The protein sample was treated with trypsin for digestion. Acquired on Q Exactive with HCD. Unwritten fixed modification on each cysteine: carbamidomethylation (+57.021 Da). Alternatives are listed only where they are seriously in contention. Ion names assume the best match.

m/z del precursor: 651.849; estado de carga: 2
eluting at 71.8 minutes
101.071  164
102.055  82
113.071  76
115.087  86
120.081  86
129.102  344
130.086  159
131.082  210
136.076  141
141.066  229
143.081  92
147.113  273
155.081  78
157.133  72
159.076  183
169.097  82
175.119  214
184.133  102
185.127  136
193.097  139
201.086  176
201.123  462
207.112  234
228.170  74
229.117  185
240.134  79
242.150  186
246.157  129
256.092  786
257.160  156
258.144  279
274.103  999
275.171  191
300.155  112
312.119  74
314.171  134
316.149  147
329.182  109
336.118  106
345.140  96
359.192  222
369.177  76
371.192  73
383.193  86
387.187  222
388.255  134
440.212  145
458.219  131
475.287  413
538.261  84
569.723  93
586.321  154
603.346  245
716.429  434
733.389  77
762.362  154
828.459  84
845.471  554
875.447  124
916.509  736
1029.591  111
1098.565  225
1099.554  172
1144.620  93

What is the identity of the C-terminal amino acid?
Lysine, written K.

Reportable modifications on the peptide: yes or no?
None.

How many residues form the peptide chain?
12 residues.

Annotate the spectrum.
101.071 is imm Q, 102.055 is imm E, 129.102 is y1-18, 130.086 is y1-17, 131.082 is a2, 141.066 is b2-18, 147.113 is y1, 157.133 is internal LA-28, 159.076 is b2, 185.127 is internal LA, 201.086 is internal AE, 201.123 is internal SL, 229.117 is internal DL, 242.150 is internal LQ, 256.092 is b3-18, 257.160 is y2-18, 258.144 is y2-17, 274.103 is b3, 275.171 is y2, 300.155 is internal DLA, 314.171 is internal LAE, 316.149 is internal SDL, 329.182 is internal LQS, 359.192 is a4, 369.177 is b4-18, 371.192 is internal ELQ, 387.187 is b4, 388.255 is y3, 440.212 is b5-18, 475.287 is y4, 586.321 is y5-17, 603.346 is y5, 716.429 is y6, 845.471 is y7, 916.509 is y8, 1029.591 is y9, 1144.620 is y10

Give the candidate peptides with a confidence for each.
ASDLAELQSLQK [99%]

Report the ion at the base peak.
Assignment for m/z 274.103: b3, i.e. the first 3 residues (ASD), charge 1+.

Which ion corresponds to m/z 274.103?
The identity of the m/z 274.103 peak is b3: the first 3 residues (ASD), charge 1+.